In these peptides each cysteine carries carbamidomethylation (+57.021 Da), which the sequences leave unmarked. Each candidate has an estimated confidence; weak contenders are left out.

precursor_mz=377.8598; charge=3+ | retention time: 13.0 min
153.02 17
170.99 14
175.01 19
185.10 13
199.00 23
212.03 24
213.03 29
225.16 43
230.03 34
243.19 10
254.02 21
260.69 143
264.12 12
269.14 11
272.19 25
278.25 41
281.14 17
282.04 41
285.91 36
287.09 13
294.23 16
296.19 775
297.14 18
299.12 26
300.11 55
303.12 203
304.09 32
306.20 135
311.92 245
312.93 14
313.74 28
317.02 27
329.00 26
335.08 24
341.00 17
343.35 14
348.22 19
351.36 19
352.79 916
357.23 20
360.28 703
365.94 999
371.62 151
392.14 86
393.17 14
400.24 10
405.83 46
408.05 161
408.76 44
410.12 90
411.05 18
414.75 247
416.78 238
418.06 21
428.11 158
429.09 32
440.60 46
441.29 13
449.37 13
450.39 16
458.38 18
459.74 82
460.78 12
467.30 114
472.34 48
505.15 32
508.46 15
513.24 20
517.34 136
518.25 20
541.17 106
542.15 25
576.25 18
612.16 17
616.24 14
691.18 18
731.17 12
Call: (-17.03)-QSTQLAAHHR
Chance of being right: 0.99
Mods: cyclisation to pyroglutamate on the N-terminus
Error: -0.5 ppm
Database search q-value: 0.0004
Precursor neutral mass: 1130.558 Da
Peak identities: 260.69 (y4++); 296.19 (y5++); 352.79 (y6++); 416.78 (y7++); 467.30 (y8++); 199.00 (b2); 300.11 (b3); 428.11 (b4); 541.17 (b5); 282.04 (b3-H2O); 410.12 (b4-H2O); 311.92 (y2 or y8+++); 411.05 (b4-H2O isotope); 429.09 (b4 isotope); 542.15 (b5 isotope)

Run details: Recorded for this sample: run type: standard; material: synthetic tryptic peptide pool. Instrument and fragmentation method: Orbitrap Fusion ETD, CID. The fragment scans are low resolution (about ±0.5 m/z). Source: synthetic peptides.